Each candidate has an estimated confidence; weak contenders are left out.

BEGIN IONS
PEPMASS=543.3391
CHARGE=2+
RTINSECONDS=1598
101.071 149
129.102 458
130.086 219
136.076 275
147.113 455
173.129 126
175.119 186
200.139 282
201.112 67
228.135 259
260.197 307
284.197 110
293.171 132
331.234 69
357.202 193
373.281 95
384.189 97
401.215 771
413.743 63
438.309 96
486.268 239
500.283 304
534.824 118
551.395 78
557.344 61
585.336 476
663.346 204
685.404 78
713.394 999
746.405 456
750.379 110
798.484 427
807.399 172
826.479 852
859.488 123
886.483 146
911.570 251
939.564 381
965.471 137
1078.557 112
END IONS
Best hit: RDTLVQLLK
P(correct): 99%
PTMs: none | Monoisotopic mass: 1084.6604 Da | Precursor error: +2.9 ppm | Share of listed intensity explained: 64% | Bonds covered: 5 of 8 | Organism: Akkermansia muciniphila | Neutral mass: 1084.664 Da | Order not fixed by the main ion series: R1-L4
Ion assignments:
101.071	Imm-Q
129.102	y1-H2O
130.086	y1-NH3
147.113	y1
200.139	internal VQ-CO
228.135	internal VQ
260.197	y2
293.171	b5^2+
357.202	b6^2+
373.281	y3
413.743	b7^2+
486.268	b4
534.824	prec-NH3^2+
557.344	a5
585.336	b5
685.404	a6
713.394	b6
798.484	a7
826.479	b7
911.570	a8
939.564	b8
Probable second peptide in the scan: LPVKIIGTGSYVPER (3+, m/z 543.65): y1 175.119, y3 401.215, b4 438.309, y4 500.283, b5 551.395, y5 663.346, y6 750.379, y7 807.399, y9 965.471, y10 1078.557

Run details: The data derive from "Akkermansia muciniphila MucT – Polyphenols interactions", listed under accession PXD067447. In terms of species, the sample is from Akkermansia muciniphila ATCC BAA-835. Protein cleavage by trypsin. Fragmentation was carried out by HCD, with Orbitrap Exploris 480 as the instrument.